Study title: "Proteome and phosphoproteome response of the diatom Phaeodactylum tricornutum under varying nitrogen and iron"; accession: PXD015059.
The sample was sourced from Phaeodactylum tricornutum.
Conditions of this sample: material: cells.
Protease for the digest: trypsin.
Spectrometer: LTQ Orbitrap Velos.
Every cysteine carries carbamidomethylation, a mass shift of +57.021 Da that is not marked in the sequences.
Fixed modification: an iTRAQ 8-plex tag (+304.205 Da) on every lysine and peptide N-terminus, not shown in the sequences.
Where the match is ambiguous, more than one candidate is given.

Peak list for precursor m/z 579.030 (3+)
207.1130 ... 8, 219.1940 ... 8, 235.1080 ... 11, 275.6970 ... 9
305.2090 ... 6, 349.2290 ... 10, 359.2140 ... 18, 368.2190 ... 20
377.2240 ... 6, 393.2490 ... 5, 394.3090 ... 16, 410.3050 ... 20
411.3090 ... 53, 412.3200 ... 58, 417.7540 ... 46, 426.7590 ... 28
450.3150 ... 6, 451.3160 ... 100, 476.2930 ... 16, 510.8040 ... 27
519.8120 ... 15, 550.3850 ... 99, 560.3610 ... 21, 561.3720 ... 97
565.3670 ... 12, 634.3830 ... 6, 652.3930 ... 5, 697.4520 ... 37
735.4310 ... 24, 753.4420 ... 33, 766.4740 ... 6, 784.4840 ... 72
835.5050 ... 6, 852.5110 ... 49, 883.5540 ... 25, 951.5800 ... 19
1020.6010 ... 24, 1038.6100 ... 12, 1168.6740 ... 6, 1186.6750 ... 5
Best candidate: FISTVVSFVK (0.90)
Modifications: only the fixed ones | Molecular formula: C69[13C]14H135N17[15N]2O20 | Calculated monoisotopic mass: 1734.0541 Da | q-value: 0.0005 | Protein: AB hydrolase-1 domain-containing protein (PTTT1_LOCUS54450, A0A8J9X9G7) | Protein positions: 377-386 | Protein's organism: Phaeodactylum tricornutum | Precursor neutral mass: 1734.068 Da | Order not fixed by the main ion series: F1-I2
Labelled peaks: 207.1130 is int. SF-CO, 235.1080 is int. SF, 275.6970 is y2++, 305.2090 is cleaved tag, 349.2290 is y3++, 451.3160 is y1, 550.3850 is y2, 565.3670 is b2, 634.3830 is b3-H2O, 652.3930 is b3, 697.4520 is y3, 735.4310 is b4-H2O, 753.4420 is b4, 766.4740 is y4-H2O, 784.4840 is y4, 852.5110 is b5, 883.5540 is y5, 951.5800 is b6, 1020.6010 is b7-H2O, 1038.6100 is b7